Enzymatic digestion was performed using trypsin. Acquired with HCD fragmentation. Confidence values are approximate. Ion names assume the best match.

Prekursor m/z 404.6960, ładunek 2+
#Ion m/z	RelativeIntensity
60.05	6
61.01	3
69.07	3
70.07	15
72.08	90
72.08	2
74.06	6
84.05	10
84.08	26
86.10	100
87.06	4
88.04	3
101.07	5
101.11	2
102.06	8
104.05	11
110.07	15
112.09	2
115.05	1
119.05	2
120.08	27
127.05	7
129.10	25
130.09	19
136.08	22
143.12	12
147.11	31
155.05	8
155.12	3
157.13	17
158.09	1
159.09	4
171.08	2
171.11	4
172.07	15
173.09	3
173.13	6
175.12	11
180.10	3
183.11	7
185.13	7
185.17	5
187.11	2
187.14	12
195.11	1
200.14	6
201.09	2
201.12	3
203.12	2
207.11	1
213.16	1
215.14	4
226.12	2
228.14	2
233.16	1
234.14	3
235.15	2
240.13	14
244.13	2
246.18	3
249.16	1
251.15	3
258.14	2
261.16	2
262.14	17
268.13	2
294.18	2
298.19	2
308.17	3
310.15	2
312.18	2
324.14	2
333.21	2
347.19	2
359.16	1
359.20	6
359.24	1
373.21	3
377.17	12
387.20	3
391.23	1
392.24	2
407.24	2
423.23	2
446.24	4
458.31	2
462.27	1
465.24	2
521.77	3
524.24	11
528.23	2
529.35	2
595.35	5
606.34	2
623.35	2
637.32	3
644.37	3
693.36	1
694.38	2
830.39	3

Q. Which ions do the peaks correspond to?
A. y1 +K at 147.11; y2 +D at 262.14; y3 +D at 377.17; y4 +F at 524.24; y5 +I at 637.32; b2 +GN at 172.07; y1-H2O at 129.10; y1-NH3 at 130.09; y2-H2O at 244.13; b2-NH3 at 155.05; b3-NH3 at 268.13; immonium K-NH3 at 84.08; immonium L/I at 86.10; immonium N at 87.06; immonium D at 88.04; immonium K at 101.11; immonium F at 120.08

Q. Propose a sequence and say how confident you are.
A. GNIFDDK 99%